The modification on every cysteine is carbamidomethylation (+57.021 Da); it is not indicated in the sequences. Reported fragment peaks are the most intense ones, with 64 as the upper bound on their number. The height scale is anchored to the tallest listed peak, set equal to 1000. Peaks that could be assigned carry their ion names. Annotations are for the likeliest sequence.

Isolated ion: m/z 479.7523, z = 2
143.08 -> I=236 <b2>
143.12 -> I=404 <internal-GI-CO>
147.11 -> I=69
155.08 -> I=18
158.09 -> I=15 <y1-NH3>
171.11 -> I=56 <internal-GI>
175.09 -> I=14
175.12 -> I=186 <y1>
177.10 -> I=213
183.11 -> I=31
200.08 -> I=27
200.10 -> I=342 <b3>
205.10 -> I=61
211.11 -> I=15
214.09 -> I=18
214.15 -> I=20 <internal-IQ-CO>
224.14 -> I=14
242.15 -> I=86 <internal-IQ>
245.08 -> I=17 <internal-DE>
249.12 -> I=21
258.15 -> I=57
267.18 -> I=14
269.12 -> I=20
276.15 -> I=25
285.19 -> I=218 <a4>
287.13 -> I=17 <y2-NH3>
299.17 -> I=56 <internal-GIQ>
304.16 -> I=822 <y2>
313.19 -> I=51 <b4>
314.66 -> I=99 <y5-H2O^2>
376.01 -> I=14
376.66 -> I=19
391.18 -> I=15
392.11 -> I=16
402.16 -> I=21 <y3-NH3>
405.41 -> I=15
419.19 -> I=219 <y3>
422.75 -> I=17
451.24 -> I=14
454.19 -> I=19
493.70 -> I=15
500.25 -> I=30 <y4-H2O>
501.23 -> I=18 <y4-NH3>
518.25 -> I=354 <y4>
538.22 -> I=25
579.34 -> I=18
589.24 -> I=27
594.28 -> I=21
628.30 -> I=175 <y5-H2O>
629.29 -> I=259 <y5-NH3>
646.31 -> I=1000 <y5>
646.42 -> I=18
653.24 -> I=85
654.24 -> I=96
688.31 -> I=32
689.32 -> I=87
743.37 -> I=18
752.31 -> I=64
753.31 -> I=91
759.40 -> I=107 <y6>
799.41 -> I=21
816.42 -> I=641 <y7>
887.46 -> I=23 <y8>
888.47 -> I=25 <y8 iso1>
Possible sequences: {"AAGIQVDER": "very strong"}
Monoisotopic mass: 957.4880 Da; Intensity explained: 80%; Backbone bonds with an ion: 8 of 8; Protein: Dihydrolipoyl dehydrogenase (pdhD, Q6MPR7); Location: 283-291; Observed mass: 957.490 Da; Order not fixed by the main ion series: none

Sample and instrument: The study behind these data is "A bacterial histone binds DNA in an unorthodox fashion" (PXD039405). Digestion was done with trypsin. Acquired with HCD fragmentation.